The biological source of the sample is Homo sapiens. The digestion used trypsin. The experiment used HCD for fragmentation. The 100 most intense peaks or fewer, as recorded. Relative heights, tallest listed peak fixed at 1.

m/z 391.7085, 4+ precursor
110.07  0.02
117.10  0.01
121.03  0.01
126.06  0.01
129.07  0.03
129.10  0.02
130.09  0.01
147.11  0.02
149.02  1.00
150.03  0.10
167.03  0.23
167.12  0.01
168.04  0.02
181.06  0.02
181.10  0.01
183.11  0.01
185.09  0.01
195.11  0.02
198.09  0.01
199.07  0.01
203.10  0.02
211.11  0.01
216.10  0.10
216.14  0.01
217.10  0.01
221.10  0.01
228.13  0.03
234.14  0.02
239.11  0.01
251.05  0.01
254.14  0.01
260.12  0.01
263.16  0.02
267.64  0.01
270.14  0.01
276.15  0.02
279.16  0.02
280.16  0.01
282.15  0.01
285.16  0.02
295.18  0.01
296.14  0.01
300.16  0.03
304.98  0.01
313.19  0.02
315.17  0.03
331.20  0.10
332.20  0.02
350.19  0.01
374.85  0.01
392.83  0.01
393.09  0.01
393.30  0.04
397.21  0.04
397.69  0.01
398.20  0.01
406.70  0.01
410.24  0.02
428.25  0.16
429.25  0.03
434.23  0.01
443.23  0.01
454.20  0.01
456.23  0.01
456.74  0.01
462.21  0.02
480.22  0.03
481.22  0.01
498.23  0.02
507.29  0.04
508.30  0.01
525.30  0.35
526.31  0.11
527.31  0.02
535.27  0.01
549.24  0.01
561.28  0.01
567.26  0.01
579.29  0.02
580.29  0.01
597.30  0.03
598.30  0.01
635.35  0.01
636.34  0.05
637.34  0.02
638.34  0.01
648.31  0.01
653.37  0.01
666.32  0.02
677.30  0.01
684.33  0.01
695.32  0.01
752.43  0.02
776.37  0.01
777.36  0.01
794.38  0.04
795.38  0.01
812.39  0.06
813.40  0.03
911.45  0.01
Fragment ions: y1 +K (147.11) | y2 +S (234.14) | y3 +P (331.20) | y4 +P (428.25) | y5 +P (525.30) | y5++ (263.16) | y6 +Q (653.37) | y7 +V (752.43) | b3 +GTH (296.14) | b5 +TT (498.23) | b6 +V (597.30) | b7 +S (684.33) | b8 +Q (812.39) | b8++ (406.70) | b9++ +V (456.23) | y1-H2O (129.10) | y1-NH3 (130.09) | y2-H2O (216.14) | y3-H2O (313.19) | y4-H2O (410.24) | y5-H2O (507.29) | y6-H2O (635.35) | y6-NH3 (636.34) | b5-H2O (480.22) | b6-H2O (579.29) | b7-H2O (666.32) | b8-H2O (794.38) | b8-H2O++ (397.69) | int(PPS) (282.15) | int(VSQ) (315.17) | int(SQVQ) (443.23) | immonium H (110.07) | y3 iso1 (332.20) | b8-H2O++ iso1 (398.20) | y4 iso1 (429.25) | b9++ iso1 (456.74) | b5-H2O iso1 (481.22) | y5-H2O iso1 (508.30) | y5 iso1 (526.31) | y5 iso2 (527.31) | b6-H2O iso1 (580.29) | b6 iso1 (598.30) | y6-NH3 iso1 (637.34) | y6-NH3 iso2 (638.34) | b8-H2O iso1 (795.38) | b8 iso1 (813.40)
Interpretation: GTHTTVSQVQPPPSK
Probability: 0.99
PTMs: none; Calculated monoisotopic mass: 1562.8053 Da; Intensity explained: 43%; Cleavages seen: 11 of 14; Protein match: NCK-interacting protein with SH3 domain (NCKIPSD, Q9NZQ3); Residues: 250-264; Taxon: Homo sapiens